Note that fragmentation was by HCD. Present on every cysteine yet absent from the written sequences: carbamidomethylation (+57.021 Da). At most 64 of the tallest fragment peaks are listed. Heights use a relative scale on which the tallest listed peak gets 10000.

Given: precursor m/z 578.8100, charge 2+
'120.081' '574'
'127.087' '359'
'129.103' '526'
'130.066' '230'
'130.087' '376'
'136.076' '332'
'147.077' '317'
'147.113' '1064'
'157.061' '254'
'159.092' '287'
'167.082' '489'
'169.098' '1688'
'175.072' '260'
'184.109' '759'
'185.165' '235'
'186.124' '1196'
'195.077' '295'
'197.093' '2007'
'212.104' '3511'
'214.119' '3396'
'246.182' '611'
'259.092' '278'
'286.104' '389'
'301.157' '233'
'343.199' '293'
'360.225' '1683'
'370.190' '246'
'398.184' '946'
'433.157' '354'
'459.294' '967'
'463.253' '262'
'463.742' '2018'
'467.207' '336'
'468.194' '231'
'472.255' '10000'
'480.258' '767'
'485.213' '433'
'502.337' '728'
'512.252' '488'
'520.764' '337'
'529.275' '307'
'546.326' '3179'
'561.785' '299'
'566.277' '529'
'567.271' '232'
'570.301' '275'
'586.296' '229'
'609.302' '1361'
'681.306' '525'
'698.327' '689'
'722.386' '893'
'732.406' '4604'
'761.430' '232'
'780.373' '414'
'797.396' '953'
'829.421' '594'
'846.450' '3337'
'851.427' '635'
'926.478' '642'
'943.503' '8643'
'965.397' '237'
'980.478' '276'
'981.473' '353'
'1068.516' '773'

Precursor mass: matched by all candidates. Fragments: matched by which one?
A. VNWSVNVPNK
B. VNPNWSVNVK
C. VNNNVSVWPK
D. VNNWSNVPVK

Answer: B
Number of matched b and y ions: 6 for A, 13 for B, 5 for C and 6 for D.

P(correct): 99%
Fragment annotation:
mz,ion
129.103,y1-H2O
130.087,y1-NH3
147.113,y1
159.092,imm W
184.109,internal NP-CO
186.124,a2
197.093,b2-NH3
212.104,internal NP
214.119,b2
246.182,y2
343.199,y3-NH3
360.225,y3
398.184,internal PNW
459.294,y4
463.253,y8-H2O²⁺
463.742,y8-NH3²⁺
472.255,y8²⁺
485.213,internal PNWS
520.764,y9-NH3²⁺
529.275,y9²⁺
546.326,y5
570.301,parent-NH3²⁺
681.306,b6-NH3
698.327,b6
732.406,y6
780.373,b7-NH3
797.396,b7
829.421,y7-NH3
846.450,y7
926.478,y8-NH3
943.503,y8